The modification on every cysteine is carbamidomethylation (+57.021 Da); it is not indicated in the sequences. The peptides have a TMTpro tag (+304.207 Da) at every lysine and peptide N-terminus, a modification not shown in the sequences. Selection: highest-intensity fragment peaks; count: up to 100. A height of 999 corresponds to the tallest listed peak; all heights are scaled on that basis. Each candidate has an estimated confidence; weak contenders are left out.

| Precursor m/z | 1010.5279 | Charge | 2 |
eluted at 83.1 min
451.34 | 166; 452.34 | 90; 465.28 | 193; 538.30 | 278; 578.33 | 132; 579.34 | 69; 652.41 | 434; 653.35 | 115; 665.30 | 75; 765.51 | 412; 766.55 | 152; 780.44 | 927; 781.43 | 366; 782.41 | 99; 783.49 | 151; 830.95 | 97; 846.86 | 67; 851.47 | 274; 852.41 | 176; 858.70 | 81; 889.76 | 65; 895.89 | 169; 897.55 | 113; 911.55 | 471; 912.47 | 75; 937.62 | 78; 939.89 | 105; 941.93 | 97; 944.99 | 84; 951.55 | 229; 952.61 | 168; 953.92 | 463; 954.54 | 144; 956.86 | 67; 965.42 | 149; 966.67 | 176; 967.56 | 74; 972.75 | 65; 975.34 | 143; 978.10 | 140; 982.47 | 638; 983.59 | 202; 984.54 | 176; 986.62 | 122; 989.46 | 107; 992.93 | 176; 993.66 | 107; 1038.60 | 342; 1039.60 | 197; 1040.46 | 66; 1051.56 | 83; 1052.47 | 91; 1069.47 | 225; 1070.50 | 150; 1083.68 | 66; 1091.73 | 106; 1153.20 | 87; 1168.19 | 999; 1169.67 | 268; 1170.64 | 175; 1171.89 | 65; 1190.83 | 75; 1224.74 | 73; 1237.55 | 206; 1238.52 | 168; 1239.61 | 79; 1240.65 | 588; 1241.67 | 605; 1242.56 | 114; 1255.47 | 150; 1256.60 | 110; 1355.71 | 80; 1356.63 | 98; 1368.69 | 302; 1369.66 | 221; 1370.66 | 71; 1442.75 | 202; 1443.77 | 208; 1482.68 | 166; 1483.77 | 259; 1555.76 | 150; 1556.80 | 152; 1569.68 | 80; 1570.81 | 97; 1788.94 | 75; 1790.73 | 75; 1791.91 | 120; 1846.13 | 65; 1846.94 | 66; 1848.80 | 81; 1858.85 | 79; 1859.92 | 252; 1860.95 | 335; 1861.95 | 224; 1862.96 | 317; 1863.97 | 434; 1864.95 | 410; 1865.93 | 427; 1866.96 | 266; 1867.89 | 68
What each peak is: 451.34 = y1 | 538.30 = y2 | 652.41 = y3 | 765.51 = y4 | 951.55 = y5 | 1038.60 = y6 | 1169.67 = y7 | 1240.65 = y8 | 1355.71 = y9 | 1442.75 = y10 | 1555.76 = y11 | 465.28 = b1 | 578.33 = b2 | 665.30 = b3 | 780.44 = b4 | 851.47 = b5 | 982.47 = b6 | 1069.47 = b7 | 1255.47 = b8 | 1368.69 = b9 | 1482.68 = b10 | 1569.68 = b11 | 1051.56 = b7-H2O | 1237.55 = b8-H2O | 653.35 = y3 iso1 | 766.55 = y4 iso1 | 781.43 = b4 iso1 | 852.41 = b5 iso1 | 952.61 = y5 iso1 | 983.59 = b6 iso1 | 1039.60 = y6 iso1 | 1070.50 = b7 iso1 | 1170.64 = y7 iso1 | 1238.52 = b8-H2O iso1 | 1256.60 = b8 iso1 | 1369.66 = b9 iso1 | 1443.77 = y10 iso1 | 1556.80 = y11 iso1 | 1570.81 = b11 iso1
Possible peptides:
1. CISDAMSWLNSK | 99%
Modifications: only the fixed ones
Molecular formula: C75[13C]14H144N18[15N]4O26S2
Monoisotopic mass: 2019.0415 Da
Mass error: -0.1 ppm
Cleavages seen: 11 of 11
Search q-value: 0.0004
Taxon: Homo sapiens
Measured neutral mass: 2019.041 Da
Stretches of unproven order: none

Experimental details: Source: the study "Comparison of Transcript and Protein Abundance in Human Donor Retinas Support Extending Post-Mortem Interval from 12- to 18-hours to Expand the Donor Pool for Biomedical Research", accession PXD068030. Origin (species): Homo sapiens. Sample conditions: material: retina (macular punch inferior to fovea); mixed in multiplex: post-mortem interval 12 h and 18 h, 7 donors; fraction: high pH fraction 34% acetonitrile. The digesting enzyme was trypsin. Fragmentation was carried out by CID, with Orbitrap Eclipse as the instrument. Fragment m/z values are accurate only to about 0.5.